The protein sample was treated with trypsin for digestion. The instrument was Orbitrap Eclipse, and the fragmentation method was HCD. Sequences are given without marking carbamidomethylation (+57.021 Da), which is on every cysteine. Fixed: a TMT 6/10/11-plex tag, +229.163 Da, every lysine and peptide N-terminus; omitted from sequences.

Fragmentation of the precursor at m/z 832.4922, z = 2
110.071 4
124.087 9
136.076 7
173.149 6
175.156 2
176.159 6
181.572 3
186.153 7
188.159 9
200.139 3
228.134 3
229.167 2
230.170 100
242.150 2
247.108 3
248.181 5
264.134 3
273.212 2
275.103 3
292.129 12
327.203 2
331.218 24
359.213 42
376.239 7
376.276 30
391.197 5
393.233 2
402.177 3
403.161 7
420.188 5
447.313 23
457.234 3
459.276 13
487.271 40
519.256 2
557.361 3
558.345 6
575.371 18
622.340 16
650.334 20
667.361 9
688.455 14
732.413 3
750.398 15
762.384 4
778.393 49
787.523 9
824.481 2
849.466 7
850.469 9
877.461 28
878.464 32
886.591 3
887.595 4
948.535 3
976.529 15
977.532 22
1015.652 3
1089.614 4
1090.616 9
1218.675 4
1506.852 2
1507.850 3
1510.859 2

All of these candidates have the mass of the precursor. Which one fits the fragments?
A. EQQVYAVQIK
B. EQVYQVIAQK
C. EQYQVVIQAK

Select C (EQYQVVIQAK). b and y ions that find a matching peak: 5 for A, 9 for B and 13 for C.

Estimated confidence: 99%
Fragment assignments:
tag ion	230.170
b4	778.393
b1	359.213
b2	487.271
y1	376.276
b5	877.461
a1	331.218
y2	447.313
b3	650.334
y3	575.371
a3	622.340
a4	750.398
b6	976.529
y4	688.455
a2	459.276
int(QY)	292.129
y5	787.523
a5	849.466
Imm-Y	136.076
y3-NH3	558.345
int(QYQ)	420.188
int(YQV)	391.197
b7	1089.614
y6 isotope	887.595
y6	886.591
int(QV)	228.134
int(QY-CO)	264.134
int(QV-CO)	200.139
y3-H2O	557.361
a6	948.535
int(IQ)	242.150
int(QVV)	327.203
int(QYQV)	519.256